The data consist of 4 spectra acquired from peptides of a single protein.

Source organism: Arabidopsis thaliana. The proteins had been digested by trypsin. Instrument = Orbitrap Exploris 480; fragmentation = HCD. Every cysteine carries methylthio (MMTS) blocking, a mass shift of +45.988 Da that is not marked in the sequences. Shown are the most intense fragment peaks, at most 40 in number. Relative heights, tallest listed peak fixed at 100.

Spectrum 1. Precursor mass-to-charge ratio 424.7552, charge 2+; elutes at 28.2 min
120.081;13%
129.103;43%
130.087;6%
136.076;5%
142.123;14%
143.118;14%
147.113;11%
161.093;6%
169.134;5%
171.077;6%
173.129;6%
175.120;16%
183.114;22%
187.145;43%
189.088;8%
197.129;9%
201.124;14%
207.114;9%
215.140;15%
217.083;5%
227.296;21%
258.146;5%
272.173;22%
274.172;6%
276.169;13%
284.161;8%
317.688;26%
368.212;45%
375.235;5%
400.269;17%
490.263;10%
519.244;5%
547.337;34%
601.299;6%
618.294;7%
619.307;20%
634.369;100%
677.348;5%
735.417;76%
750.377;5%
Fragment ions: 120.081 (imm(F)); 161.093 (TS-CO internal); 171.077 (TS-H2O internal); 175.120 (y1); 187.145 (a2); 189.088 (TS internal); 197.129 (b2-H2O); 215.140 (b2); 272.173 (y2); 274.172 (y4 2+); 276.169 (FK internal); 284.161 (b3-H2O); 317.688 (y5 2+); 368.212 (y6 2+); 400.269 (y3); 547.337 (y4); 634.369 (y5); 735.417 (y6)
Peptide: ITSFKPR
Estimated probability: 90%

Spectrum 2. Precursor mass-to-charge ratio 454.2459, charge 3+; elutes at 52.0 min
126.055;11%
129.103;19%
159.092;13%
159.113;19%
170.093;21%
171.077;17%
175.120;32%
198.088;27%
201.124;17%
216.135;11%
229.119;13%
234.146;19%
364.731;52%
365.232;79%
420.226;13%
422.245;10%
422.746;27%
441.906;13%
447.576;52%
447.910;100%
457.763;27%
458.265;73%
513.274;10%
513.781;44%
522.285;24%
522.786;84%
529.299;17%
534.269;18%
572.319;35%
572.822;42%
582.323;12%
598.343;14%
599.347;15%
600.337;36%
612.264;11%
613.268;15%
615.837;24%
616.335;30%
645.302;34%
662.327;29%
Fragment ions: 129.103 (y1-H2O); 159.092 (imm(W)); 216.135 (b2); 234.146 (y2); 420.226 (y3); 458.265 (b4); 529.299 (b5); 534.269 (y4); 582.323 (b6-H2O); 600.337 (b6); 645.302 (y5-NH3); 662.327 (y5)
Peptide: SKIEAAVQNWSK
Estimated probability: 99%

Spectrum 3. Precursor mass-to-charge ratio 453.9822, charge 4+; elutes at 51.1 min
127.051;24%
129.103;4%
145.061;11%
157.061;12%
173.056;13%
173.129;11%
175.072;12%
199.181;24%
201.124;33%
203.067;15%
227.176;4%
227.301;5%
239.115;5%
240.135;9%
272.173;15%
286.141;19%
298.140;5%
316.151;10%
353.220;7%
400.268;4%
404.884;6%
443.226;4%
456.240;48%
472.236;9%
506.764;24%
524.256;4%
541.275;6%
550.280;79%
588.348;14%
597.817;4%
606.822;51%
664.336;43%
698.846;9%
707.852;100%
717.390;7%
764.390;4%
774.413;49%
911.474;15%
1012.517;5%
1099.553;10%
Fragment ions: 145.061 (a2); 173.056 (b2); 173.129 (IS-CO internal); 175.072 (SD-CO internal); 199.181 (II-CO internal); 201.124 (IS internal); 203.067 (SD internal); 227.176 (II internal); 239.115 (TH internal); 272.173 (y2); 286.141 (b3); 298.140 (ISD-H2O internal); 316.151 (ISD internal); 400.268 (y3); 404.884 (y11 3+); 443.226 (y12 3+); 456.240 (y8 2+); 472.236 (y13 3+); 506.764 (y9 2+); 541.275 (y10-H2O 2+); 550.280 (y10 2+); 588.348 (y5); 597.817 (y11-H2O 2+); 606.822 (y11 2+); 664.336 (y12 2+); 698.846 (y13-H2O 2+); 707.852 (y13 2+); 717.390 (y6); 764.390 (y14 2+); 774.413 (y7); 911.474 (y8); 1012.517 (y9); 1099.553 (y10)
Peptide: GDIISDISTHGESTKPR
Estimated probability: 99%

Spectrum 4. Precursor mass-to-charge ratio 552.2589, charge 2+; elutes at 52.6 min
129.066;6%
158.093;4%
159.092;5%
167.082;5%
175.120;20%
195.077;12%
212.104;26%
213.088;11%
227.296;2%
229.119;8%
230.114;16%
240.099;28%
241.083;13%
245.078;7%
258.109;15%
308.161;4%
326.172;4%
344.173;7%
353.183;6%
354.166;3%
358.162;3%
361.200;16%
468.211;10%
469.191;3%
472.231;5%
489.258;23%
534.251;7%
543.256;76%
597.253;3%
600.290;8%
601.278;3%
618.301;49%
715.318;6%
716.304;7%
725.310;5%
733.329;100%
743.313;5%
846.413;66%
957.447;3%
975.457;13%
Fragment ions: 158.093 (y1-NH3); 159.092 (imm(W)); 175.120 (y1); 229.119 (ID internal); 230.114 (a2); 240.099 (b2-H2O); 241.083 (b2-NH3); 245.078 (DE internal); 258.109 (b2); 344.173 (y2-NH3); 353.183 (b3-H2O); 354.166 (b3-NH3); 358.162 (y5-H2O 2+); 361.200 (y2); 468.211 (b4-H2O); 469.191 (b4-NH3); 472.231 (y3-NH3); 489.258 (y3); 543.256 (precursor-H2O 2+); 597.253 (b5-H2O); 600.290 (y4-H2O); 601.278 (y4-NH3); 618.301 (y4); 715.318 (y5-H2O); 716.304 (y5-NH3); 725.310 (b6-H2O); 733.329 (y5); 846.413 (y6); 957.447 (y7-H2O); 975.457 (y7)
Peptide: QEIDEQWR
Estimated probability: 99%

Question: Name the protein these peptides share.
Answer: Sucrose-phosphate synthase 1 (SPS1, Q94BT0).

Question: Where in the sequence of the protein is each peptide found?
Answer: GDIISDISTHGESTKPR (130-146), QEIDEQWR (389-396), ITSFKPR (665-671), SKIEAAVQNWSK (727-738).

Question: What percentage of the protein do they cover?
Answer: Covered residues: 44/1043 (4%).